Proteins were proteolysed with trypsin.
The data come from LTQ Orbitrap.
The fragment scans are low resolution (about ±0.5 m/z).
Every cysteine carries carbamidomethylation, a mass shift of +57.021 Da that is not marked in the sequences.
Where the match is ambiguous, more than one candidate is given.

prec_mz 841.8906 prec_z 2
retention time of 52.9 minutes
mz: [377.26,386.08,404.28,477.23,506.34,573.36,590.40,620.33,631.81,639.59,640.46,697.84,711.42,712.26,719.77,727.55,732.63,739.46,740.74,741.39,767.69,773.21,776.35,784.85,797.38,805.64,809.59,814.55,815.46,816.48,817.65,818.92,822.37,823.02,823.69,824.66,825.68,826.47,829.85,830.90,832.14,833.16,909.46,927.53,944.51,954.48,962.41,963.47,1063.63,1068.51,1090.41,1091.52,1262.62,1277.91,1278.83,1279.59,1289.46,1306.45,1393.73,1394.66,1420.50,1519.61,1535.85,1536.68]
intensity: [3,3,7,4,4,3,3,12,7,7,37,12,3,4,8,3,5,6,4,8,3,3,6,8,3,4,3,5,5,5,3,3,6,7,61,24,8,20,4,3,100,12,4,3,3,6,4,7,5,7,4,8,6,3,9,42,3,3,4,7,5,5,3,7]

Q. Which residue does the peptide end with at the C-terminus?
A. Lysine, i.e. K.

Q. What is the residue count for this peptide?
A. Number of residues: 15.

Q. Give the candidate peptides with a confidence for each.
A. NSSDPNNQSLNEMVK[Label:13C(6)], 99%

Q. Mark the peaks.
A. 1279.59: y11, 640.46: y11 2+, 826.47: y7, 697.84: y12 2+, 784.85: y14 2+, 741.39: y13 2+, 1394.66: y12, 1068.51: y9, 1262.62: y11-NH3, 954.48: y8, 739.46: y6, 712.26: b7-NH3, 386.08: b4-H2O

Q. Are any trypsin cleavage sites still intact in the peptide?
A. Missed cleavages: none.

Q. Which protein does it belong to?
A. Nucleoporin NUP192 (NUP192, P47054), residues 1654 to 1668.